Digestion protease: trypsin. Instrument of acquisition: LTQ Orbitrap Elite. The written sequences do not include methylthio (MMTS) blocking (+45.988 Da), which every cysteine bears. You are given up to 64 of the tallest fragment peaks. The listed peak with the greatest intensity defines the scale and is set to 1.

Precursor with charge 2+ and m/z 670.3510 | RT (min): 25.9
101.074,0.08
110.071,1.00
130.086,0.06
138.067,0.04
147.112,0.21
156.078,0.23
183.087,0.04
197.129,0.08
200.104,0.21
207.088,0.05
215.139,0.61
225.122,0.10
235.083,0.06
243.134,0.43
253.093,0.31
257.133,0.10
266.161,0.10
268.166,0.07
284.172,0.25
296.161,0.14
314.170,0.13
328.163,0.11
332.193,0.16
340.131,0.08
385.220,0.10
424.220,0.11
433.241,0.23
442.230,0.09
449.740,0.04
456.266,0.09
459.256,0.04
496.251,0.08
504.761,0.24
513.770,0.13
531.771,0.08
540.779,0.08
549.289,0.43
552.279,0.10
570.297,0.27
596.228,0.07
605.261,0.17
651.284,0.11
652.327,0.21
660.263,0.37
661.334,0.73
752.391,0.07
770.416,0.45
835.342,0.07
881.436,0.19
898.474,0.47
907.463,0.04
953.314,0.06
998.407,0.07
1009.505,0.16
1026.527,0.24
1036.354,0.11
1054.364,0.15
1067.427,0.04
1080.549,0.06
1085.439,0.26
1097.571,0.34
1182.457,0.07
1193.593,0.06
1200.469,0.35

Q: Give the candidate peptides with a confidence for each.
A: ELAQQVTHTGQK
Match probability: 0.99

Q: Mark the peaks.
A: 110.071 imm(H) | 130.086 y1-NH3 | 147.112 y1 | 200.104 int. AQ | 215.139 a2 | 225.122 b2-H2O | 243.134 b2 | 296.161 b3-H2O | 314.170 b3 | 328.163 int. AQQ | 332.193 y3 | 424.220 b4-H2O | 433.241 y4 | 442.230 b4 | 449.740 y8^2+ | 496.251 b9-NH3^2+ | 504.761 b9^2+ | 513.770 y9^2+ | 540.779 y10-NH3^2+ | 549.289 y10^2+ | 552.279 b5-H2O | 652.327 b6-NH3 | 752.391 b7-H2O | 898.474 y8 | 907.463 b8 | 1009.505 y9-NH3 | 1026.527 y9 | 1080.549 y10-NH3 | 1097.571 y10 | 1193.593 b11